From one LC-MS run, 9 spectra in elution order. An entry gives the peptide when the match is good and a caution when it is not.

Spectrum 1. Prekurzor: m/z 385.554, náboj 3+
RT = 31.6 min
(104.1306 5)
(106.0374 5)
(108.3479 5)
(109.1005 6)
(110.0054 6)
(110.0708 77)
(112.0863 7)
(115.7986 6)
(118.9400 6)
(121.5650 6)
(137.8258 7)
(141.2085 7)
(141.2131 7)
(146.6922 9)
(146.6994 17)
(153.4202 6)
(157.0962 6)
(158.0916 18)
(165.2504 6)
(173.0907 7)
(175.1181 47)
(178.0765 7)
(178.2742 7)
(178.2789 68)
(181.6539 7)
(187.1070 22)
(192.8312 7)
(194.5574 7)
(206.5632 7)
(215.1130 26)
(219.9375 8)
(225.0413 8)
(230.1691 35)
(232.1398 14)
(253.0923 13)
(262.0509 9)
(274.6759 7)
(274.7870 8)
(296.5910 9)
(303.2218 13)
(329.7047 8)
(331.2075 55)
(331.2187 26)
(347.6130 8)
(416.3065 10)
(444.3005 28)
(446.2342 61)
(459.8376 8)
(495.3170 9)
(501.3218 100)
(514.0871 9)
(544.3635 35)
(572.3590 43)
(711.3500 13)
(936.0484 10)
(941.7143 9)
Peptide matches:
- [TMT6plex]-TLGAHDVGR	0.99
Peak identities: immonium H at 110.0708, immonium R-NH3 at 112.0863, internal-VG at 157.0962, y1-NH3 at 158.0916, y1 at 175.1181, y2-NH3 at 215.1130, tag ion at 230.1691, y2 at 232.1398, internal-HD at 253.0923, a1 at 303.2218, y3 at 331.2075, b1 at 331.2187, a2 at 416.3065, b2 at 444.3005, y4 at 446.2342, b3 at 501.3218, a4 at 544.3635, b4 at 572.3590, y7 at 711.3500

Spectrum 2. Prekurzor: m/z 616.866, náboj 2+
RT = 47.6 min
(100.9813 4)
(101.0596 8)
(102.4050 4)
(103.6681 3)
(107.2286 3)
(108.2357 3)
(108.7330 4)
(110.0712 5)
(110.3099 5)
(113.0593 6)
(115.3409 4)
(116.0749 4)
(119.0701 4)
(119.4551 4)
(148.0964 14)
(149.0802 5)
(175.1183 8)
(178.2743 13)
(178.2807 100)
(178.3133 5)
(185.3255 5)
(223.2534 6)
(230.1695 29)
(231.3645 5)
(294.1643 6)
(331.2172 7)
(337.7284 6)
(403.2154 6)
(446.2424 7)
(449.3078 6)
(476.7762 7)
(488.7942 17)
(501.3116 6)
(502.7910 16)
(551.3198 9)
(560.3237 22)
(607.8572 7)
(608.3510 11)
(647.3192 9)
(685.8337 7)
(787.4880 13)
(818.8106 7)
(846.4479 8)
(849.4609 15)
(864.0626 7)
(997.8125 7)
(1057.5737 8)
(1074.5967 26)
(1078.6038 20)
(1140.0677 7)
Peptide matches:
- [TMT6plex]-TDSNK[TMT6plex]PL	0.55
Peak identities: tag ion at 230.1695, b1 at 331.2172, b2 at 446.2424, b5²⁺ at 502.7910, b6²⁺ at 551.3198, p-H2O²⁺ at 607.8572, p-NH3²⁺ at 608.3510, b4 at 647.3192, y5 at 787.4880

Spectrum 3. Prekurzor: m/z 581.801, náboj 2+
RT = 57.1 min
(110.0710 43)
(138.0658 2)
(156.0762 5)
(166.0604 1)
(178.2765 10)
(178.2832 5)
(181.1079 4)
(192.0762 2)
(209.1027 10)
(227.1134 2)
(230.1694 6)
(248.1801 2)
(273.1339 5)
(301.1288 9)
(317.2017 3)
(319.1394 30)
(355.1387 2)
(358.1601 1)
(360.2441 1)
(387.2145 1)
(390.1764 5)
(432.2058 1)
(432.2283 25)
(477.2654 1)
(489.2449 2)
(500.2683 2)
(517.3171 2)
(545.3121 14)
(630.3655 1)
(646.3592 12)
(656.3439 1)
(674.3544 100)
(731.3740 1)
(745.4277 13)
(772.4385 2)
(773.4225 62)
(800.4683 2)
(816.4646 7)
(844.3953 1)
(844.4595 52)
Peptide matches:
- [TMT6plex]-SDLEVAHY	0.99
Peak identities: immonium H at 110.0710, internal-AH-CO at 181.1079, internal-AH at 209.1027, tag ion at 230.1694, y2-H2O at 301.1288, b1 at 317.2017, y2 at 319.1394, internal-DLE at 358.1601, y3 at 390.1764, b2 at 432.2283, y4 at 489.2449, a3 at 517.3171, b3 at 545.3121, a4 at 646.3592, b4-H2O at 656.3439, b4 at 674.3544, y6 at 731.3740, a5 at 745.4277, b5 at 773.4225, a6 at 816.4646, b6 at 844.4595

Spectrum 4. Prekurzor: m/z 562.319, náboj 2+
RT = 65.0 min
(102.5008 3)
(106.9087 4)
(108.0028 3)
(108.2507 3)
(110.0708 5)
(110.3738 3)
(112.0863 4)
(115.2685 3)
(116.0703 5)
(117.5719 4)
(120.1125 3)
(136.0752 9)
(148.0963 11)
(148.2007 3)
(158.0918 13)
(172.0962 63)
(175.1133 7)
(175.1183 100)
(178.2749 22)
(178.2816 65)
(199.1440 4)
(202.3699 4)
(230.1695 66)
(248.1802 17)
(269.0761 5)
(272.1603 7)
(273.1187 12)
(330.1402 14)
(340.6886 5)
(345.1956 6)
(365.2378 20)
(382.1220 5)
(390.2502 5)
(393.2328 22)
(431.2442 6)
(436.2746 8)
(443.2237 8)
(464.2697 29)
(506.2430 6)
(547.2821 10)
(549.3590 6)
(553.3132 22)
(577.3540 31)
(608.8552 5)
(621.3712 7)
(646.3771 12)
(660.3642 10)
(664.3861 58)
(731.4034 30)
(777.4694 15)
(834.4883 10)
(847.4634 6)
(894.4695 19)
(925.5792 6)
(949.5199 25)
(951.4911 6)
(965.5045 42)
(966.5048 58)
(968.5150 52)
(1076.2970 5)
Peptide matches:
- [TMT6plex]-YALSLGDR	0.99
Peak identities: immonium R-NH3 at 112.0863, immonium Y at 136.0752, y1-NH3 at 158.0918, y1 at 175.1183, tag ion at 230.1695, internal-ALS at 272.1603, y2-NH3 at 273.1187, y3-NH3 at 330.1402, a1 at 365.2378, b1 at 393.2328, a2 at 436.2746, y4-NH3 at 443.2237, b2 at 464.2697, y5 at 547.2821, a3 at 549.3590, p-H2O²⁺ at 553.3132, b3 at 577.3540, b4-H2O at 646.3771, y6 at 660.3642, b4 at 664.3861, y7 at 731.4034, b5 at 777.4694, b6 at 834.4883, b7 at 949.5199

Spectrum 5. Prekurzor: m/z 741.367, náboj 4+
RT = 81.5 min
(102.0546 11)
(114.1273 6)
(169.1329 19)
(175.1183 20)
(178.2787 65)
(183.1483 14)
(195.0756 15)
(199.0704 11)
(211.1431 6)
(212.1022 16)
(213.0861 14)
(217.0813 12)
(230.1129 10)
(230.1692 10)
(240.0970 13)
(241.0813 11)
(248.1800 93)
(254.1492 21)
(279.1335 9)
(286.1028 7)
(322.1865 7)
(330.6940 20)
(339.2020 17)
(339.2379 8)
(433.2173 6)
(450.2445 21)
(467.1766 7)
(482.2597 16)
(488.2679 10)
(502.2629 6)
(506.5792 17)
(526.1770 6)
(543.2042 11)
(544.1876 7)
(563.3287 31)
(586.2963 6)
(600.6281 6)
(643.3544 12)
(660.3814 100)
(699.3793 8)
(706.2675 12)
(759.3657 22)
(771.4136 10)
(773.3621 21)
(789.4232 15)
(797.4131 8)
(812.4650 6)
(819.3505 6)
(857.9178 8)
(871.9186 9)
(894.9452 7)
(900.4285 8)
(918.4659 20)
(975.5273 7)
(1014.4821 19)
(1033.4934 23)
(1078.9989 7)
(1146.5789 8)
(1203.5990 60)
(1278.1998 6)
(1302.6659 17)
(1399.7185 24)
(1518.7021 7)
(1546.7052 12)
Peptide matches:
- [TMT6plex]-QESSEYIISC[Carbamidomethyl]HPVGIDEEPLQFR	0.99
Peak identities: immonium E at 102.0546, y1 at 175.1183, internal-PL-CO at 183.1483, internal-ES-H2O at 199.0704, internal-PL at 211.1431, internal-ES at 217.0813, tag ion at 230.1692, internal-PVG at 254.1492, y2 at 322.1865, y5²⁺ at 330.6940, internal-PLQ at 339.2020, y3-NH3 at 433.2173, y3 at 450.2445, internal-SSEY at 467.1766, internal-PVGID at 482.2597, y4 at 563.3287, y5-NH3 at 643.3544, y5 at 660.3814, y6-H2O at 771.4136, y6 at 789.4232, b13-NH3²⁺ at 871.9186, b14-NH3²⁺ at 900.4285, y7 at 918.4659, b16-NH3²⁺ at 1014.4821, y8 at 1033.4934, b17-NH3²⁺ at 1078.9989, y9 at 1146.5789, y10 at 1203.5990, y11 at 1302.6659, y12 at 1399.7185, b11-NH3 at 1546.7052

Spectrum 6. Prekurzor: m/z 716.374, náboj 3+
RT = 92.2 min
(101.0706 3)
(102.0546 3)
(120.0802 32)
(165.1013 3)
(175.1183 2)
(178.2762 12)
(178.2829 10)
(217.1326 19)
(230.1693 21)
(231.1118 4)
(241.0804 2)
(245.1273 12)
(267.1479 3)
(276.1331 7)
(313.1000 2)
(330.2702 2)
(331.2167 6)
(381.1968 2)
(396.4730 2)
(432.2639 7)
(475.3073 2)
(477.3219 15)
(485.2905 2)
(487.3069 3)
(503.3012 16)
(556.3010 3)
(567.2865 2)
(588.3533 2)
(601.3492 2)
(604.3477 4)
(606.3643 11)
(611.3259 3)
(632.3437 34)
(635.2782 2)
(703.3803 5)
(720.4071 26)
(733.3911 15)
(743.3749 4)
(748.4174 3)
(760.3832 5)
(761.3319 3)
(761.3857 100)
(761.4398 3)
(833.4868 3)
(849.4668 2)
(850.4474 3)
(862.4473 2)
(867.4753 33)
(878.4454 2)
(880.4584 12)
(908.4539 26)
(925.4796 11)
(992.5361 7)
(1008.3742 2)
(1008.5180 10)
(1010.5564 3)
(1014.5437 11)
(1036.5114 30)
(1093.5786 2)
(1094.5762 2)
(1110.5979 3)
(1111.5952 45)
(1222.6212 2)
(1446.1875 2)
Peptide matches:
- [TMT6plex]-TTAEEFQPFFNEK[TMT6plex]T	0.99
Peak identities: immonium Q at 101.0706, y1-H2O at 102.0546, immonium F at 120.0802, internal-PF-CO at 217.1326, tag ion at 230.1693, internal-PF at 245.1273, internal-FQ at 276.1331, b1 at 331.2167, b2 at 432.2639, a3 at 475.3073, y2 at 477.3219, b3-H2O at 485.2905, internal-EK[TMT6plex] at 487.3069, b3 at 503.3012, y7²⁺ at 556.3010, y3-H2O at 588.3533, internal-NEK[TMT6plex] at 601.3492, a4 at 604.3477, y3 at 606.3643, y8-H2O²⁺ at 611.3259, b4 at 632.3437, internal-PFFNE at 635.2782, y4-NH3 at 703.3803, y4 at 720.4071, a5 at 733.3911, b5-H2O at 743.3749, internal-FNEK[TMT6plex] at 748.4174, b5 at 761.3857, y5-H2O at 849.4668, y5-NH3 at 850.4474, y5 at 867.4753, a6 at 880.4584, b6 at 908.4539, internal-PFFNEK[TMT6plex] at 992.5361, a7 at 1008.5180, y6 at 1014.5437, b7 at 1036.5114, y7-H2O at 1093.5786, y7-NH3 at 1094.5762, y7 at 1111.5952, y8-NH3 at 1222.6212

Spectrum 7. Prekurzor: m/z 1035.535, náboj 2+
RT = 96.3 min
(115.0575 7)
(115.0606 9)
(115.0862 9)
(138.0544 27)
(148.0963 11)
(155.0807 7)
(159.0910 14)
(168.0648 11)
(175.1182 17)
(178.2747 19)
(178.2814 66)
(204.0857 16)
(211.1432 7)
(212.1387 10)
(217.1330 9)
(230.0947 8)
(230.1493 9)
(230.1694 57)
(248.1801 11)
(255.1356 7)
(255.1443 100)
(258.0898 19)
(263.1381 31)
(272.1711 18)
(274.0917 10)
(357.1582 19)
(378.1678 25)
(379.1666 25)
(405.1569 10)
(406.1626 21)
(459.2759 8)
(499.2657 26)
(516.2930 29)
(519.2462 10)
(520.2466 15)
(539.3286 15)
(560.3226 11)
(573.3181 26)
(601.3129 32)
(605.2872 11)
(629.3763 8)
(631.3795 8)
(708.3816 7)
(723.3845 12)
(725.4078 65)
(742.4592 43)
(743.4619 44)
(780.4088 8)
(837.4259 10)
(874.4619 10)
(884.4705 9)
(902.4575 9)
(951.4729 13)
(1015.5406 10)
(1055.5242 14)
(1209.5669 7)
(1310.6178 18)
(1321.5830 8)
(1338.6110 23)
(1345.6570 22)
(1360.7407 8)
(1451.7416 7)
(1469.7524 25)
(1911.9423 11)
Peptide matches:
- [TMT6plex]-GGAGEPGFISQDWPGLPR	0.90
Peak identities: immonium W at 159.0910, y1 at 175.1182, tag ion at 230.1694, y2-NH3 at 255.1443, y2 at 272.1711, y5 at 539.3286, a5 at 573.3181, b5 at 601.3129, y6-NH3 at 708.3816, y6 at 725.4078, a8 at 874.4619, b8 at 902.4575, y8-NH3 at 951.4729, b9 at 1015.5406, y9 at 1055.5242, b12 at 1345.6570, y13-H2O at 1451.7416, y13 at 1469.7524

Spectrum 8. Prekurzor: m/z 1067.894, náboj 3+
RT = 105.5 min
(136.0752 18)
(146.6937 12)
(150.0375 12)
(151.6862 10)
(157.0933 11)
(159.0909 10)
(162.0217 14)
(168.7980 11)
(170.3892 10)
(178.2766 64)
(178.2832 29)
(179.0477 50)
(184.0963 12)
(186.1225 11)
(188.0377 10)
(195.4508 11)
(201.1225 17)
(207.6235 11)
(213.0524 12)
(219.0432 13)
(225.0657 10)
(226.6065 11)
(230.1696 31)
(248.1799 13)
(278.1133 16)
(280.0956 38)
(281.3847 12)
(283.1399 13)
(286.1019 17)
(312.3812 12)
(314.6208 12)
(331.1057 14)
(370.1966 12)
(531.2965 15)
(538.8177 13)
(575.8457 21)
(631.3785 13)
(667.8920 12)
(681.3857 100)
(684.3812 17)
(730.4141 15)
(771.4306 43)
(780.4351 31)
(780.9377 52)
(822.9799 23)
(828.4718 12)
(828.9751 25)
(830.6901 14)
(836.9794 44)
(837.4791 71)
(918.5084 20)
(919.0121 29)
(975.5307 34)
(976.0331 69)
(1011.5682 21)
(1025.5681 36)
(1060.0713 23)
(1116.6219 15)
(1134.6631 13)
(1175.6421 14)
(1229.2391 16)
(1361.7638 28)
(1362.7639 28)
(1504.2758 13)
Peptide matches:
- [TMT6plex]-SVDK[TMT6plex]STGK[Succinyl]PTLYNVSLVLSDTASTC[Carbamidomethyl]	0.40
Peak identities: immonium Y at 136.0752, y1 at 179.0477, tag ion at 230.1696, y2 at 280.0956, b3 at 531.2965, b6²⁺ at 538.8177, b8²⁺ at 681.3857, b10-H2O²⁺ at 771.4306, b10²⁺ at 780.4351, b10²⁺+i at 780.9377, b11-NH3²⁺ at 828.4718, b11²⁺ at 836.9794, b11²⁺+i at 837.4791, b12²⁺ at 918.5084, b12²⁺+i at 919.0121, b13²⁺ at 975.5307, b13²⁺+i at 976.0331, b15-NH3²⁺ at 1060.0713, b7-NH3 at 1116.6219, b8 at 1361.7638, b8+i at 1362.7639

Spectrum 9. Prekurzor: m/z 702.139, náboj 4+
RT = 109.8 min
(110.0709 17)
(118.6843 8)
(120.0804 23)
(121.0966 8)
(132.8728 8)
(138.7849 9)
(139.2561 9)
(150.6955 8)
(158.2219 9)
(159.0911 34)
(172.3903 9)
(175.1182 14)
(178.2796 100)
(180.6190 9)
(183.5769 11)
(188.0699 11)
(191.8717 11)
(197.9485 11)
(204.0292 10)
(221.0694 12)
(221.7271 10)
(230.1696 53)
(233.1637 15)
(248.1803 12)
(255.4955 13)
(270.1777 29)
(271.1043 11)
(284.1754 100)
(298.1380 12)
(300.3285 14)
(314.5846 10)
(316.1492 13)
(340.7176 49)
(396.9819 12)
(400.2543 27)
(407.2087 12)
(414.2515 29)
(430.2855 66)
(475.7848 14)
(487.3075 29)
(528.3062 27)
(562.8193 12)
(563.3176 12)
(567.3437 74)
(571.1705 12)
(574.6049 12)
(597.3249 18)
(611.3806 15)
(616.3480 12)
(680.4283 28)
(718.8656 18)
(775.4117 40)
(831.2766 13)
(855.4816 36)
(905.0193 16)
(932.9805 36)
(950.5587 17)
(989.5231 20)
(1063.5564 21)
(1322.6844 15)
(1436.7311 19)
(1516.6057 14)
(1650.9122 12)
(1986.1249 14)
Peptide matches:
- [TMT6plex]-SIHLFIDSLLNEENPSK[TMT6plex]AYR isolated at M+1	0.99
Peak identities: immonium H at 110.0709, immonium F at 120.0804, y1 at 175.1182, tag ion at 230.1696, b3²⁺ at 284.1754, internal-IDS-H2O at 298.1380, internal-IDS at 316.1492, b4²⁺ at 340.7176, b5²⁺ at 414.2515, b2 at 430.2855, y6²⁺ at 475.7848, b7²⁺ at 528.3062, b8-H2O²⁺ at 562.8193, b8-H2O²⁺+i at 563.3176, b3 at 567.3437, y8²⁺ at 597.3249, b4 at 680.4283, y10²⁺ at 718.8656, y11²⁺ at 775.4117, y14²⁺ at 932.9805, y6 at 950.5587, y15²⁺ at 989.5231, y9 at 1322.6844, y10 at 1436.7311

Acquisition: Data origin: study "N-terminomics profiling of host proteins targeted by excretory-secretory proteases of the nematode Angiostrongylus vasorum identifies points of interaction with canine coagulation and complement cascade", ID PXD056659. The study's record names Canis lupus familiaris and Angiostrongylus vasorum. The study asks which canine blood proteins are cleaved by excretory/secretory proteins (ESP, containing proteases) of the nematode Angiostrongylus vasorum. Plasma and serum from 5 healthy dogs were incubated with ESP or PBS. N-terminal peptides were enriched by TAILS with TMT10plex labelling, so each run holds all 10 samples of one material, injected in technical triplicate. Experimental condition: material: serum; health: healthy; tmt channels: Angiostrongylus vasorum ESP-treated and PBS control, 5 dogs each; extract: post-polymer N-terminal peptides (TAILS). Proteins were cut into peptides with trypsin. Recorded with HCD fragmentation (instrument: Orbitrap Fusion Lumos).